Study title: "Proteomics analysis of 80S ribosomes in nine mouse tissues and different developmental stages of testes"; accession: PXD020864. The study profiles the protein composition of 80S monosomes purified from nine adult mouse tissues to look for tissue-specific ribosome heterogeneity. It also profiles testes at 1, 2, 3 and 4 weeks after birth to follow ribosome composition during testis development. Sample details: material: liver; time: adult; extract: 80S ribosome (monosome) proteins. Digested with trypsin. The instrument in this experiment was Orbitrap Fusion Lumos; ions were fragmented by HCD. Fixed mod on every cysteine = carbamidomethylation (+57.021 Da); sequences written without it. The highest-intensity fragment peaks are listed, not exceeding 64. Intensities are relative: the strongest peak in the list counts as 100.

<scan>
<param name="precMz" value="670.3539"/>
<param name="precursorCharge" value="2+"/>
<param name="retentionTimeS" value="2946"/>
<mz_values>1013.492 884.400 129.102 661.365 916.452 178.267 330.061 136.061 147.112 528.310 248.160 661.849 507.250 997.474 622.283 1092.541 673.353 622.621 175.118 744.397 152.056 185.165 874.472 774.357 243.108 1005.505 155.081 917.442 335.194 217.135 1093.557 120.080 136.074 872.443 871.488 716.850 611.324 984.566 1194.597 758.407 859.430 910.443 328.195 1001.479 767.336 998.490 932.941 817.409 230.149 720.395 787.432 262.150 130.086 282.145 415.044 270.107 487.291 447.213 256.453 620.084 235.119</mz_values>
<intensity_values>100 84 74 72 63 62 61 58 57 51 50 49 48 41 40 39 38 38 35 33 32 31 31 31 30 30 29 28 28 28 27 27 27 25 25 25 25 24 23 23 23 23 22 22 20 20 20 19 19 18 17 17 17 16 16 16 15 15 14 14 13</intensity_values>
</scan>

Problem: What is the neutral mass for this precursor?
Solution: Applying (m/z − 1.00728) × 2 yields 1338.693 Da.

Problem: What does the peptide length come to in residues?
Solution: Number of residues: 11.

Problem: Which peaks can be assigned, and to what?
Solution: y1 147.112, y2 248.160, y3 335.194, b6 787.432, b7 874.472, b8 1005.505, b9 1092.541, y1-H2O 129.102, y1-NH3 130.086, y2-H2O 230.149, precursor-NH3^2+ 661.849, imm F 120.080

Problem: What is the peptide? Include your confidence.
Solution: ERIQFLSMSTK
Probability correct: 98%

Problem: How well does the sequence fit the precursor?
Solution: From the calculated m/z, 670.3556, an error of -2.5 ppm follows.

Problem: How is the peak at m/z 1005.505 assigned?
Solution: Identity of m/z 1005.505: b8 - the first 8 residues (ERIQFLSM), charge 1+.

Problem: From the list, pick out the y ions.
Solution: y1, y2 and y3.